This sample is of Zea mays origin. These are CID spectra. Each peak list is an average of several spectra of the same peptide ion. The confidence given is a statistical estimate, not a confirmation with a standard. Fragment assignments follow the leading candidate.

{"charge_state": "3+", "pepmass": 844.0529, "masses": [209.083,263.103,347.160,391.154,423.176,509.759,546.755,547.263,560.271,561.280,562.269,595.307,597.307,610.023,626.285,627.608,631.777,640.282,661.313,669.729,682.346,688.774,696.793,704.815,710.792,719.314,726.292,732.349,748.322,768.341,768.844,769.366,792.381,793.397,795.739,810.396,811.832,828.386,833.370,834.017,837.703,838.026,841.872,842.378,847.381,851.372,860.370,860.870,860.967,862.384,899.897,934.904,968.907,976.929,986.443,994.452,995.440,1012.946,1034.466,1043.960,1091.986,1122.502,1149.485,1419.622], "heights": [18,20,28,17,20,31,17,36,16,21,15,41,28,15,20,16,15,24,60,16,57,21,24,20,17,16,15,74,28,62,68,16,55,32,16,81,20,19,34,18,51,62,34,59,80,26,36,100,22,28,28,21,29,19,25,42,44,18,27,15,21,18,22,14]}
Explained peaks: [(347.160, "y3"), (560.271, "y5"), (661.313, "y6"), (732.349, "y7"), (847.381, "y8"), (994.452, "y9"), (1122.502, "y10"), (626.285, "y11(2+)"), (719.314, "y13(2+)"), (860.870, "y16(2+)"), (595.307, "b6"), (682.346, "b7"), (810.396, "b8"), (547.263, "b11(2+)"), (640.282, "b13(2+)"), (704.815, "b14(2+)"), (768.844, "b15(2+)"), (842.378, "b16(2+)"), (899.897, "b17(2+)"), (1419.622, "y13-H2O"), (710.792, "y13-NH3(2+)"), (792.381, "b8-H2O"), (793.397, "b8-NH3"), (509.759, "b10-H2O(2+)"), (631.777, "b13-NH3(2+)"), (833.370, "b16-H2O(2+)"), (976.929, "b19-H2O(2+)"), (1034.466, "b20-NH3(2+)"), (838.026, "precursor-H2O(3+)"), (263.103, "internal-FD"), (391.154, "internal-QFD"), (995.440, "y9 13C")]
Proposed peptides:
#1 TATHALSQPQ(+0.98)GGEEQFDATNVDGR, 95%
Modifications: deamidation on Q10
Elemental formula: C104H160N32O42
Theoretical neutral mass: 2529.1368 Da
Intensity explained: 63%
Backbone bonds with an ion: 12 of 23
Residues whose order the peaks leave open: T1-L6, P9-G11, G12-E13, N20-V21, D22-R24